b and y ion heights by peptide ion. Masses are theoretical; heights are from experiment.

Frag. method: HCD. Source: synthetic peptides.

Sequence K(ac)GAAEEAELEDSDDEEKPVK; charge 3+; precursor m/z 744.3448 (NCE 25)
[966.931, 100] "y17^2"
[1002.450, 88] "y18^2"
[1030.961, 80] "y19^2"
[931.413, 64] "y16^2"
[299.171, 53] "b3"
[828.373, 53] "b8"
[866.892, 36] "y15^2"
[1161.527, 35] "y10"
[228.134, 30] "b2"
[343.234, 29] "y3"
[802.370, 23] "y14^2"
[702.330, 22] "y12^2"
[1290.570, 21] "y11"
[1046.500, 17] "y9"
[699.331, 15] "b7"
[370.208, 14] "b4"
[523.754, 14] "y9^2"
[645.788, 14] "y11^2"
[941.457, 14] "b9"
[581.267, 13] "y10^2"
[628.294, 12] "b6"
[766.852, 12] "y13^2"
[959.468, 12] "y8"
[147.113, 11] "y1"
[471.329, 11] "y4"
[499.251, 11] "b5"
[1070.500, 9] "b10"
[1403.654, 9] "y12"
[422.724, 8] "y7^2"
[844.441, 8] "y7"
[414.690, 7] "b8^2"
[471.232, 6] "b9^2"
[480.238, 6] "y8^2"
[600.372, 6] "y5"
[1042.961, 6] "b19^2"
[636.783, 5] "b12^2"
[1185.527, 5] "b11"
[1272.559, 5] "b12"
[729.414, 3] "y6"
[350.169, 2] "b7^2"
[365.211, 2] "y6^2"
[535.754, 2] "b10^2"
[993.427, 2] "b18^2"
[1532.696, 2] "y13"
[1760.698, 2] "b16"
[246.181, 1] "y2"

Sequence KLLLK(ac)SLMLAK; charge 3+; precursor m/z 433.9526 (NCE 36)
[218.150, 100] "y2"
[462.274, 79] "y4"
[147.113, 73] "y1"
[662.391, 62] "y6"
[331.234, 60] "y3"
[468.354, 47] "b4"
[355.270, 43] "b3"
[575.359, 23] "y5"
[242.186, 20] "b2"
[638.460, 18] "b5"
[725.492, 9] "b6"
[319.734, 5] "b5^2"

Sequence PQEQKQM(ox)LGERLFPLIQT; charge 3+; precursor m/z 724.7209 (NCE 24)
[963.019, 100] "b16^2"
[906.477, 91] "b15^2"
[801.409, 30] "b13^2"
[248.124, 26] "y2"
[1027.049, 11] "b17^2"
[120.066, 7] "y1"
[571.345, 5] "y5"
[226.119, 4] "b2"
[361.208, 4] "y3"
[727.875, 4] "b12^2"
[849.935, 4] "b14^2"
[611.315, 2] "b5"
[355.161, 1] "b3"
[483.220, 1] "b4"
[500.250, 1] "b8^2"

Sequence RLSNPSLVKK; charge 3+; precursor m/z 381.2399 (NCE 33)
[471.267, 100] "b4"
[275.208, 24] "y2"
[357.224, 20] "b3"
[574.392, 20] "y5"
[487.360, 18] "y4"
[147.113, 11] "y1"
[270.192, 10] "b2"
[336.226, 9] "y6^2"
[374.276, 8] "y3"
[671.445, 6] "y6"
[655.352, 5] "b6"
[768.436, 2] "b7"

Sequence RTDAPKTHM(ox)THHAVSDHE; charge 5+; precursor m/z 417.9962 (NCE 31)
[373.183, 100] "b3"
[487.178, 30] "y4"
[285.119, 24] "y2"
[444.220, 21] "b4"
[586.247, 17] "y5"
[397.675, 15] "y7^2"
[454.241, 15] "b8^2"
[148.060, 12] "y1"
[431.544, 10] "b11^3"
[646.812, 10] "b11^2"
[657.284, 10] "y6"
[466.204, 7] "y8^2"
[477.230, 7] "b12^3"
[400.146, 6] "y3"
[548.251, 6] "y14^3"
[258.156, 5] "b2"
[516.728, 5] "y9^2"
[303.163, 4] "b8^3"
[500.909, 4] "b13^3"
[794.343, 4] "y7"
[385.711, 3] "b7^2"
[515.900, 3] "y13^3"
[590.246, 3] "y10^2"
[669.368, 3] "b6"
[578.282, 2] "b10^2"
[709.299, 2] "y12^2"
[293.627, 1] "y5^2"
[352.175, 1] "b9^3"
[473.202, 1] "y12^3"
[527.759, 1] "b9^2"

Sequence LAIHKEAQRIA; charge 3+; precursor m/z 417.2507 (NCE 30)
[476.770, 100] "y8^2"
[533.312, 43] "y9^2"
[815.473, 43] "y7"
[687.378, 30] "y6"
[558.336, 15] "y5"
[185.128, 13] "b2"
[408.240, 11] "y7^2"
[487.299, 6] "y4"
[359.240, 3] "y3"
[524.307, 3] "b9^2"
[382.227, 2] "b7^2"
[952.532, 2] "y8"

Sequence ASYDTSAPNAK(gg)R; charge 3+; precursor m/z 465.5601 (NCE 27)
[699.390, 100] "y5"
[350.198, 78] "y5^2"
[602.337, 19] "y4"
[159.076, 18] "b2"
[770.427, 15] "y6"
[857.459, 14] "y7"
[488.294, 11] "y3"
[385.717, 10] "y6^2"
[479.757, 9] "y8^2"
[537.270, 8] "y9^2"
[618.802, 8] "y10^2"
[417.257, 6] "y2"
[538.214, 6] "b5"
[958.506, 6] "y8"
[175.119, 5] "y1"
[429.233, 4] "y7^2"
[662.318, 4] "y11^2"
[1073.533, 4] "y9"
[437.167, 3] "b4"
[625.246, 3] "b6"
[696.284, 2] "b7"

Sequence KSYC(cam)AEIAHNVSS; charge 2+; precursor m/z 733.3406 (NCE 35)
[587.769, 100] "b10^2"
[530.748, 55] "b9^2"
[923.429, 49] "b8"
[543.252, 16] "y5"
[637.303, 16] "b11^2"
[852.392, 12] "b7"
[739.308, 11] "b6"
[1060.488, 9] "b9"
[216.134, 8] "b2"
[614.289, 8] "y6"
[193.082, 5] "y2"
[680.819, 5] "b12^2"
[379.198, 4] "b3"
[610.265, 4] "b5"
[927.453, 3] "y9"
[1250.547, 3] "y11"
[1337.579, 3] "y12"
[406.193, 2] "y4"
[727.373, 2] "y7"
[856.416, 2] "y8"
[1087.484, 2] "y10"
[1174.531, 2] "b10"
[544.245, 1] "y10^2"

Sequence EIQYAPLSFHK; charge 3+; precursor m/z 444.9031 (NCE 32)
[364.708, 100] "y6^2"
[728.409, 79] "y6"
[518.272, 54] "y4"
[284.172, 30] "y2"
[631.356, 29] "y5"
[400.227, 18] "y7^2"
[799.446, 15] "y7"
[147.113, 13] "y1"
[371.193, 13] "b3"
[431.240, 11] "y3"
[243.134, 6] "b2"
[534.256, 5] "b4"
[605.293, 3] "b5"
[259.640, 2] "y4^2"
[481.758, 2] "y8^2"
[962.509, 2] "y8"

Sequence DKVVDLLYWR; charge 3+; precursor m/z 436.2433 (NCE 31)
[524.262, 100] "y3"
[361.198, 31] "y2"
[670.377, 26] "b6"
[175.119, 23] "y1"
[557.293, 21] "b5"
[637.346, 20] "y4"
[442.266, 12] "b4"
[343.198, 10] "b3"
[244.129, 9] "b2"
[783.461, 4] "b7"
[750.430, 2] "y5"

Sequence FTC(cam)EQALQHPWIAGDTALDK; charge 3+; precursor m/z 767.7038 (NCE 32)
[1186.610, 100] "y11"
[790.394, 52] "y8"
[818.428, 46] "y15^2"
[1026.994, 44] "y18^2"
[946.979, 37] "y17^2"
[262.140, 36] "y2"
[249.123, 30] "b2"
[547.309, 29] "y5"
[903.478, 29] "y9"
[593.809, 26] "y11^2"
[782.910, 26] "y14^2"
[662.336, 25] "y6"
[882.457, 25] "y16^2"
[719.357, 23] "y7"
[1089.557, 21] "y10"
[375.224, 19] "y3"
[147.113, 18] "y1"
[1323.669, 16] "y12"
[409.154, 9] "b3"
[1077.518, 9] "y19^2"
[446.261, 8] "y4"
[538.197, 8] "b4"
[850.376, 7] "b7"
[726.367, 3] "y13^2"
[737.292, 3] "b6"
[756.359, 3] "b12^2"
[1451.728, 3] "y13"
[666.255, 2] "b5"

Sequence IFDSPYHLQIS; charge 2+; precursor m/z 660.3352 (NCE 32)
[1059.510, 100] "y9"
[1101.536, 97] "b9"
[261.160, 74] "b2"
[857.452, 53] "y7"
[1206.579, 52] "y10"
[944.484, 51] "y8"
[860.394, 46] "b7"
[597.336, 39] "y5"
[376.187, 38] "b3"
[973.478, 30] "b8"
[219.134, 29] "y2"
[106.050, 20] "y1"
[110.071, 17] "immonium H"
[551.272, 9] "b9^2"
[463.219, 8] "b4"
[760.399, 8] "y6"
[347.193, 5] "y3"

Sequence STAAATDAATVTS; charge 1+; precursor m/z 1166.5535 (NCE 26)
[689.310, 100] "b8"
[760.347, 93] "b9"
[861.395, 67] "b10"
[618.273, 61] "b7"
[402.198, 41] "b5"
[503.246, 26] "b6"
[960.463, 26] "b11"
[1061.511, 24] "b12"
[331.161, 20] "b4"
[765.362, 7] "y8"
[207.098, 4] "y2"
[260.124, 4] "b3"
[549.288, 4] "y6"
[836.400, 4] "y9"
[407.214, 2] "y4"
[478.251, 2] "y5"
[664.315, 2] "y7"

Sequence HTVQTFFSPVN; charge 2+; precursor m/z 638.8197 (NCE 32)
[329.182, 100] "y3"
[948.457, 67] "b8"
[133.061, 63] "y1"
[714.357, 44] "b6"
[861.425, 34] "b7"
[567.289, 32] "b5"
[416.214, 27] "y4"
[466.241, 27] "b4"
[1144.579, 21] "b10"
[239.114, 20] "b2"
[232.129, 13] "y2"
[357.682, 11] "b6^2"
[431.216, 10] "b7^2"
[338.182, 8] "b3"
[474.732, 8] "b8^2"
[523.259, 7] "b9^2"